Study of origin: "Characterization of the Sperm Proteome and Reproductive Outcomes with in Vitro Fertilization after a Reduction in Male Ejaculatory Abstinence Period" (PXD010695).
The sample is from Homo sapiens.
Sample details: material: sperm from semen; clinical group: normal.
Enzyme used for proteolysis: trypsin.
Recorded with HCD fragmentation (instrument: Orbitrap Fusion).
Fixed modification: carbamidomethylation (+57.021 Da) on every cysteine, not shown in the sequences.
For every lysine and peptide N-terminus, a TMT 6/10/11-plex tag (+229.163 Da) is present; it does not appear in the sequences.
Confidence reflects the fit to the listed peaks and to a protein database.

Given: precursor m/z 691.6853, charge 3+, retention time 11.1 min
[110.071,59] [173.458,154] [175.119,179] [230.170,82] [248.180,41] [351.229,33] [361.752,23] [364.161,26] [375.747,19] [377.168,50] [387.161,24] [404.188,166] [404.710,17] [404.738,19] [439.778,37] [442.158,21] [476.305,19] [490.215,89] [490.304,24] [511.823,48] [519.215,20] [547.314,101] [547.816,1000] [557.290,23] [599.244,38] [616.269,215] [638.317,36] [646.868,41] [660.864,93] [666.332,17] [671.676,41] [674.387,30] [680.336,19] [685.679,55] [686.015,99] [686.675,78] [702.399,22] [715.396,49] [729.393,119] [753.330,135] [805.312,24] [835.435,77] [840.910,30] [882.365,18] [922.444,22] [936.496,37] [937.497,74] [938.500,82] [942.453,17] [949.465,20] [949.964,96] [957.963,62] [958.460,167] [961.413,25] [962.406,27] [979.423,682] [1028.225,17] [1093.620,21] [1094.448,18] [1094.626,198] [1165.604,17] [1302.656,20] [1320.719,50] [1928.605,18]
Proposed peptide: YKQTDPEHPDNDR
Est. probability: 99%
Not ruled out: none found
Modifications: only the fixed ones
Theoretical neutral mass: 2072.0329 Da
Error: +0.6 ppm
Share of listed intensity explained: 73%
Protein: Transketolase-like protein 2 (TKTL2, Q9H0I9)
Position in protein: 59-71
Protein's organism: Homo sapiens
Peaks accounted for:
[110.071,59](H immonium) [173.458,154](unassigned) [175.119,179](y1) [230.170,82](whole tag) [248.180,41](unassigned) [351.229,33](unassigned) [361.752,23](unassigned) [364.161,26](internal-PEH) [375.747,19](b2²⁺) [377.168,50](y6²⁺) [387.161,24](y3-NH3) [404.188,166](y3) [404.710,17](unassigned) [404.738,19](unassigned) [439.778,37](b3²⁺) [442.158,21](internal-PDND) [476.305,19](unassigned) [490.215,89](y8²⁺) [490.304,24](b4²⁺) [511.823,48](unassigned) [519.215,20](y4) [547.314,101](unassigned) [547.816,1000](b5²⁺) [557.290,23](unassigned) [599.244,38](y5-NH3) [616.269,215](y5) [638.317,36](unassigned) [646.868,41](unassigned) [660.864,93](b7²⁺) [666.332,17](unassigned) [671.676,41](unassigned) [674.387,30](unassigned) [680.336,19](unassigned) [685.679,55](prec-H2O³⁺) [686.015,99](prec-NH3³⁺) [686.675,78](unassigned) [702.399,22](internal-KQTD) [715.396,49](unassigned) [729.393,119](b8²⁺) [753.330,135](y6) [805.312,24](unassigned) [835.435,77](b10²⁺) [840.910,30](y12²⁺) [882.365,18](y7) [922.444,22](unassigned) [936.496,37](unassigned) [937.497,74](unassigned) [938.500,82](unassigned) [942.453,17](unassigned) [949.465,20](unassigned) [949.964,96](b12²⁺) [957.963,62](unassigned) [958.460,167](unassigned) [961.413,25](y8-H2O) [962.406,27](unassigned) [979.423,682](y8) [1028.225,17](unassigned) [1093.620,21](unassigned) [1094.448,18](y9) [1094.626,198](b5) [1165.604,17](unassigned) [1302.656,20](unassigned) [1320.719,50](b7) [1928.605,18](unassigned)